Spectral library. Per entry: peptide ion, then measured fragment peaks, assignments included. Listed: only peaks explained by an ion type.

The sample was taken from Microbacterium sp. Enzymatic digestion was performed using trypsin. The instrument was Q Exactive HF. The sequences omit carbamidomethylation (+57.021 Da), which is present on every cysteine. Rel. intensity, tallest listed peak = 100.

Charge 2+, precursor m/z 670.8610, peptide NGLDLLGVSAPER
(102.055 3) <immonium E>
(112.087 2) <immonium R-NH3>
(129.112 2) <immonium R>
(143.118 11) <int GL-CO>
(144.076 10) <a(2)>
(169.097 15) <int AP>
(171.112 3) <int GL>
(172.071 35) <b(2)>
(175.119 29) <y(1)>
(201.123 2) <int LD-CO>
(229.119 3) <int LD>
(256.128 4) <int SAP>
(257.160 2) <a(3)>
(268.129 8) <b(3)-NH3>
(285.155 26) <b(3)>
(286.141 9) <int GLD>
(304.161 3) <y(2)>
(382.170 3) <b(4)-H2O>
(383.155 12) <b(4)-NH3>
(384.188 15) <y(3)-NH3>
(399.224 3) <int GLDL>
(400.182 25) <b(4)>
(401.213 11) <y(3)>
(472.253 11) <y(4)>
(485.271 3) <a(5)>
(495.259 3) <b(5)-H2O>
(496.238 7) <b(5)-NH3>
(513.268 9) <b(5)>
(559.283 31) <y(5)>
(609.327 3) <b(6)-NH3>
(658.349 15) <y(6)>
(715.372 100) <y(7)>
(828.458 47) <y(8)>
(941.542 20) <y(9)>
(1056.566 44) <y(10)>
Probability: 0.99

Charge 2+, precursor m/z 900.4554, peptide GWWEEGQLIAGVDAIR
(159.092 100) <immonium W>
(175.119 34) <y(1)>
(244.109 26) <b(2)>
(316.128 11) <int WE>
(359.241 21) <y(3)>
(630.359 25) <y(6)>
(701.395 34) <y(7)>
(814.479 23) <y(8)>
(927.567 9) <y(9)>
(1112.642 12) <y(11)>
(1241.685 7) <y(12)>
Probability: 0.99

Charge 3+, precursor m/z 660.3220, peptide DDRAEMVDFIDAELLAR
(175.119 41) <y(1)>
(201.088 8) <int AE>
(229.118 7) <int ID>
(246.156 30) <y(2)>
(359.239 24) <y(3)>
(472.325 34) <y(4)>
(587.240 8) <b(5)>
(601.363 26) <y(5)>
(672.404 38) <y(6)>
(718.282 36) <b(6)>
(787.430 100) <y(7)>
(817.349 25) <b(7)>
(900.517 22) <y(8)>
(932.383 82) <b(8)>
(1079.447 36) <b(9)>
Probability: 0.99

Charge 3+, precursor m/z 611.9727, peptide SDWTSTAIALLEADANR
(159.092 100) <immonium W>
(175.119 41) <y(1)>
(203.067 16) <b(2)>
(360.201 58) <y(3)>
(475.228 23) <y(4)>
(546.267 71) <y(5)>
(675.311 67) <y(6)>
(788.394 64) <y(7)>
(972.511 14) <y(9)>
Probability: 0.99

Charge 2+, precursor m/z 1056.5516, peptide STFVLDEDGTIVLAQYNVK
(200.104 10) <int AQ>
(318.145 100) <b(3)-H2O>
(336.155 57) <b(3)>
(407.229 12) <a(4)>
(417.213 11) <b(4)-H2O>
(435.223 49) <b(4)>
(523.286 36) <y(4)>
(651.347 18) <y(5)>
(722.385 41) <y(6)>
(835.468 39) <y(7)>
(934.530 37) <y(8)>
(1047.632 13) <y(9)>
(1205.688 20) <y(11)>
(1320.728 19) <y(12)>
(1564.798 43) <y(14)>
(1677.853 34) <y(15)>
Probability: 0.99

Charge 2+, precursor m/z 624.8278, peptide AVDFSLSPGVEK
(120.081 21) <immonium F>
(129.103 4) <y(1)-H2O>
(143.118 100) <a(2)>
(147.113 5) <y(1)>
(171.113 44) <b(2)>
(173.129 27) <int SL-CO>
(183.113 3) <int SL-H2O>
(201.124 15) <int SL>
(215.103 5) <int VD>
(235.109 18) <int FS>
(254.151 3) <int PGV>
(258.146 4) <a(3)>
(263.103 3) <int DF>
(276.156 3) <y(2)>
(286.140 30) <b(3)>
(529.299 49) <y(5)>
(616.331 23) <y(6)>
(633.321 10) <b(6)>
(729.415 12) <y(7)>
(816.447 23) <y(8)>
(963.516 12) <y(9)>
(1078.535 17) <y(10)>
Probability: 0.99